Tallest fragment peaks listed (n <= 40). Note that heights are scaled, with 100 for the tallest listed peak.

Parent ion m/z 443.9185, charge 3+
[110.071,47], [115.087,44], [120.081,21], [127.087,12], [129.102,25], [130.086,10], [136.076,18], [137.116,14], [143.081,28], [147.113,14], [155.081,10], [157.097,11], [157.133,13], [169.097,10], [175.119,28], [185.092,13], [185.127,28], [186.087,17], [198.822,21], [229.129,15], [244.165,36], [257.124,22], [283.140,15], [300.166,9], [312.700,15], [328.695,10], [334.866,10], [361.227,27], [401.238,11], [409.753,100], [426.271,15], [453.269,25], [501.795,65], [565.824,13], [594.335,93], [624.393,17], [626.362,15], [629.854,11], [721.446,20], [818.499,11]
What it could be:
#1 AAGGAPSPPPPVRR (99%)
Mods: none
Elemental formula: C58H96N20O16
Monoisotopic mass: 1328.7313 Da
Precursor error: +1.8 ppm
Species: Homo sapiens
Order not shown by the fragments: P10-R13
Fragment assignments: y7^2+ 409.753 | y12^2+ 594.335 | y9^2+ 501.795 | a2 115.087 | b2 143.081 | y1 175.119 | y6^2+ 361.227 | y8^2+ 453.269 | b4 257.124 | y6 721.446 | internal AGG 186.087 | y5 624.393 | internal GGAP 283.140 | a4 229.129 | y5^2+ 312.700 | y11^2+ 565.824 | internal PS 185.092 | internal PS-28 157.097 | y7-17^2+ 401.238 | y13^2+ 629.854 | y7 818.499 | internal AP 169.097

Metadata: Material from Homo sapiens was analysed. Sample details: strain: HEK293; material: cells; method: SILAC labelling; fraction: 03. Proteins were proteolysed with trypsin. Fragmentation mode: HCD.